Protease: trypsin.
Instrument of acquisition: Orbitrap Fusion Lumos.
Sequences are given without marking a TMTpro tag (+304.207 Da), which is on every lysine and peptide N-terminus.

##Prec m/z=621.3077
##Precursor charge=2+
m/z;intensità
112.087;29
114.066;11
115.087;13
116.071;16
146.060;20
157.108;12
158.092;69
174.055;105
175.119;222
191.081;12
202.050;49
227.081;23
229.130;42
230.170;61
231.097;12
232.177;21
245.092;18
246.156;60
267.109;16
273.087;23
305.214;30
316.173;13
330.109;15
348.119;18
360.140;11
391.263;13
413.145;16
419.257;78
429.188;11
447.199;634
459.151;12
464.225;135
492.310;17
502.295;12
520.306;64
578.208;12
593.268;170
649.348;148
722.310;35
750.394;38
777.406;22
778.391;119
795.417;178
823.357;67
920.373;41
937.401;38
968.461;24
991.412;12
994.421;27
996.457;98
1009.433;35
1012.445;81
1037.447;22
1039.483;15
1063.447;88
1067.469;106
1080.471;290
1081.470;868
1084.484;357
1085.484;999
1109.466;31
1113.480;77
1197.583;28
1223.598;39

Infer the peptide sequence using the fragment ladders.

Precursor at m/z 621.3077 and 2+, hence neutral mass 1240.601 Da.

y ions in order from the C-terminus, measured from water plus a proton (19.018):
y1 175.119: +156.101 = R
y2 246.156: +71.037 = A
y(n) 464.225: +218.069 = possibly A + M(+15.99), or M + S (order not shown)
y(n) 593.268: +129.043 = E
y(n) 722.310: +129.042 = E
y(n) 823.357: +101.047 = T
Between the last y ion and the whole peptide (MH+): 418.25 = N with the terminal +304.21

b series, read from the N-terminus, beginning at a proton (1.007):
b1 419.257: +418.250 = N with the terminal +304.21
b2 520.306: +101.049 = T
b3 649.348: +129.042 = E
b4 778.391: +129.043 = E
b(n) 996.457: +218.066 = possibly A + M(+15.99), or M + S (order not shown)
What is left from the last b ion to MH+ less water: 227.14 = possibly A + R, or L/I + N, or Q + V (order not shown)

These steps get as far as NTEE(218.066 Da)AR, leaving the gaps open.

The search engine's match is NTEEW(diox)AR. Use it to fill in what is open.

- W(diox): calculated 218.069, observed 218.066
The whole peptide comes to 1240.601 Da, against 1240.601 measured.

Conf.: 90%
Fragment ions: 447.199 is y3-NH3; 175.119 is y1; 593.268 is y4; 649.348 is b3; 464.225 is y3; 778.391 is b4; 996.457 is b5; 419.257 is b1; 158.092 is y1-NH3; 823.357 is y6; 520.306 is b2; 246.156 is y2; 229.130 is y2-NH3; 750.394 is a4; 722.310 is y5; 305.214 is tag ion; 112.087 is immonium R-NH3; 968.461 is a5; 492.310 is a2; 391.263 is a1; 157.108 is y1-H2O; 578.208 is int(TEEW(diox)); 502.295 is b2-H2O; 360.140 is int(TEE)